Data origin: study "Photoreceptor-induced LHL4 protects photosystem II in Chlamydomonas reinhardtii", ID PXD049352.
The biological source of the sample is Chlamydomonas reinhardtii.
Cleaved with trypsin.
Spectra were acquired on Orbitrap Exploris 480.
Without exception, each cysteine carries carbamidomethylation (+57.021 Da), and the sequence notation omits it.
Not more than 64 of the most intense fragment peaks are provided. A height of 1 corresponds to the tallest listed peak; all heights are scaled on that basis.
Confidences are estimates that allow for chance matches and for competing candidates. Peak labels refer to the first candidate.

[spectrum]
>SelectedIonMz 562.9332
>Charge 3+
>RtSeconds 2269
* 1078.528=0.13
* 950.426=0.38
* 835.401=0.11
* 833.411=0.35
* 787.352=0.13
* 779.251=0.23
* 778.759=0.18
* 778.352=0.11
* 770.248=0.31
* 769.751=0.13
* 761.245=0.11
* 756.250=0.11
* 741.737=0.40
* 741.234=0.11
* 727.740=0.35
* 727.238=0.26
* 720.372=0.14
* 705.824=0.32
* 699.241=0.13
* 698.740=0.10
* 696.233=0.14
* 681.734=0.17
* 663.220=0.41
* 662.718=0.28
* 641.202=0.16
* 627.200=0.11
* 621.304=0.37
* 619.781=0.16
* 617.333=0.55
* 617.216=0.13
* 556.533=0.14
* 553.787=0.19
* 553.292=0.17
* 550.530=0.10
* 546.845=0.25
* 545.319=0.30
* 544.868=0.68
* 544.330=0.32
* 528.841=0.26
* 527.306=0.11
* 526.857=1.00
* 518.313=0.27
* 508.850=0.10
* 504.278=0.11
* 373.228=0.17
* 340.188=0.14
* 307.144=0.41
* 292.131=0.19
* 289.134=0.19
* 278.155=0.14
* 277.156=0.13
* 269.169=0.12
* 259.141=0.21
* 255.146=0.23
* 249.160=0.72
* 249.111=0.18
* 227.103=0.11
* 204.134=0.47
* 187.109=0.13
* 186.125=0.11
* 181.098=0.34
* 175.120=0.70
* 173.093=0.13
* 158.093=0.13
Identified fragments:
307.144	y2+
621.304	y5+
720.372	y6+
835.401	y7+
950.426	y8+
1078.528	y9+
619.781	y10++
705.824	y12++
787.352	y13++
277.156	b2+
289.134	y2-H2O+
778.352	y13-H2O++
259.141	b2-H2O+
249.160	a2+
ID: LYTACKDDVSNLCK
Certainty: 0.99
Theoretical neutral mass: 1685.7753 Da
Precursor mass error: +1.5 ppm
Share of listed intensity explained: 23%
Bonds covered: 9 of 13
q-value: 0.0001
From protein: Golgi apparatus protein 1 (CHLRE_01g005050v5, A8JFZ2)
Protein positions: 184-197
Organism: Chlamydomonas reinhardtii